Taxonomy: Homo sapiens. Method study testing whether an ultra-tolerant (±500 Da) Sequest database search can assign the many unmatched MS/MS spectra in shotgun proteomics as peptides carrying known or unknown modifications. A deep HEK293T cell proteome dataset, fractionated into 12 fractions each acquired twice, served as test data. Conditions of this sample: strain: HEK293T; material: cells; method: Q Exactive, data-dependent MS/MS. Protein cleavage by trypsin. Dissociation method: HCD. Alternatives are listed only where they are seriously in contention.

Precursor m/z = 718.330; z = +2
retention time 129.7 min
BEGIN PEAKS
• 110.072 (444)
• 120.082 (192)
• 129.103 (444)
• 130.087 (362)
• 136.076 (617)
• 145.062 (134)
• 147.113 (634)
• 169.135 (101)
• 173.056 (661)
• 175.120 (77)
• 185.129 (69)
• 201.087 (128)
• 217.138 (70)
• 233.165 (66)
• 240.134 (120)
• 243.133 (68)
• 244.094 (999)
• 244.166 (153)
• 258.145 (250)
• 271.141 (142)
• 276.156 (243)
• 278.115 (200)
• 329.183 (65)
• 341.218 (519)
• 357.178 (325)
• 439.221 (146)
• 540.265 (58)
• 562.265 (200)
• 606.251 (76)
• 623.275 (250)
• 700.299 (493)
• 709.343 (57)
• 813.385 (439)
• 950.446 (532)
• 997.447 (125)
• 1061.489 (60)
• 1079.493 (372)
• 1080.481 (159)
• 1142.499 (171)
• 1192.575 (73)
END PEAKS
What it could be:
1. [+43.0058]-EALEHLC[+57.0215]TYEK (99%)
Modified residues: carbamylation on the N-terminus and carbamidomethylation on C7 | Elemental formula: C61H94N16O22S | Theoretical neutral mass: 1434.6449 Da | Observed mass: 1434.645 Da | Order not shown by the fragments: none
Labelled peaks: 110.072 immonium H, 129.103 y1-H2O+, 130.087 y1-NH3+, 136.076 immonium Y, 145.062 a1+, 147.113 y1+, 173.056 b1+, 185.129 internal-AL, 243.133 internal-LE, 244.094 b2+, 258.145 y2-H2O+, 276.156 y2+, 329.183 a3+, 357.178 b3+, 439.221 y3+, 540.265 y4+, 623.275 b5+, 700.299 y5+, 813.385 y6+, 950.446 y7+, 997.447 b8+, 1079.493 y8+, 1142.499 b9-H2O+, 1192.575 y9+